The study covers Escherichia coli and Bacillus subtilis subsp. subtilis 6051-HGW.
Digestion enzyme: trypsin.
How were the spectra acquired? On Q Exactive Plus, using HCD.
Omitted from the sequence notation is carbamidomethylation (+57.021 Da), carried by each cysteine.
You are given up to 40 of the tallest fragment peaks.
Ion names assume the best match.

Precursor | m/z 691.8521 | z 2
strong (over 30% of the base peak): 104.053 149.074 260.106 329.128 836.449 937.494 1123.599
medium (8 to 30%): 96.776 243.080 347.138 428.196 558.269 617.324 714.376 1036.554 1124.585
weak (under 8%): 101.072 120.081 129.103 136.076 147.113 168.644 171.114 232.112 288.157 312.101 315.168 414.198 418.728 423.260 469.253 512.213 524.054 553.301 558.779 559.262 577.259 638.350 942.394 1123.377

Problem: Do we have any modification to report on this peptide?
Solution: No, nothing to report.

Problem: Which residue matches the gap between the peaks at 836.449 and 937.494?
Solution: A difference of 101.045 is observed; it matches threonine (T), residue mass 101.048.

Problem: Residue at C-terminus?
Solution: Lysine, written K.

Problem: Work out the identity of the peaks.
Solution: 101.072 is Imm-Q | 104.053 is Imm-M | 129.103 is y1-H2O | 136.076 is Imm-Y | 147.113 is y1 | 232.112 is a2 | 243.080 is b2-NH3 | 260.106 is b2 | 288.157 is int. SVT | 315.168 is int. QSV | 329.128 is b3-H2O | 347.138 is b3 | 414.198 is int. PTSQ | 418.728 is y7^2 | 423.260 is y3 | 428.196 is b4-H2O | 469.253 is y8^2 | 553.301 is y10-H2O^2 | 577.259 is int. PTSQY | 617.324 is y11-H2O^2 | 638.350 is y5 | 836.449 is y7 | 937.494 is y8 | 1123.599 is y10

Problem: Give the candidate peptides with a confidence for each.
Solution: MQSVTPTSQYLK - confident